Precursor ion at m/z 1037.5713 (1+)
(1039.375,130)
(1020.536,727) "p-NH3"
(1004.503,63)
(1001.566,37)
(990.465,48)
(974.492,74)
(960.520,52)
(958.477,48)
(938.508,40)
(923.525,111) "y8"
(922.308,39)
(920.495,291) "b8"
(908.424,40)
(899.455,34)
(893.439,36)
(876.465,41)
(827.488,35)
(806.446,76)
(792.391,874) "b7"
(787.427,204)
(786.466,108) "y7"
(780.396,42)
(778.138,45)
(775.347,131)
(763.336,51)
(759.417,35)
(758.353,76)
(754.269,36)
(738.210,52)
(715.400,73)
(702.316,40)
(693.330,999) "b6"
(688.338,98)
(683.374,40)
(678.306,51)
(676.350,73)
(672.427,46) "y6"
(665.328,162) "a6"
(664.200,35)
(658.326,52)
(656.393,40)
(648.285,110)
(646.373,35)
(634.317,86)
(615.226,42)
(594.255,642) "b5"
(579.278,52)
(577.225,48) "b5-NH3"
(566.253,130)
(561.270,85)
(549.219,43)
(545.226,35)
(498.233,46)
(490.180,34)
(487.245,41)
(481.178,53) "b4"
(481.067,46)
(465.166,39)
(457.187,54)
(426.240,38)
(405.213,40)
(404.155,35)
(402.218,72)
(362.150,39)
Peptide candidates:
- NHNDLVVKV: firm
PTMs: none; Calculated mass: 1036.5665 Da; Error: -2.4 ppm; Bonds covered: 8 of 8; Stretches of unproven order: none

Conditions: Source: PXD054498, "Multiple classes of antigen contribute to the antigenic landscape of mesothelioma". The specimen is from Homo sapiens. Sample details: material: pleural effusion cells; clinical group: epithelioid malignant pleural mesothelioma; extract: HLA class I peptides (W6/32 immunoprecipitation). Keep in mind that nobody digested this sample with a protease before measuring it. The experiment used Bruker Daltonics timsTOF series as its mass spectrometer.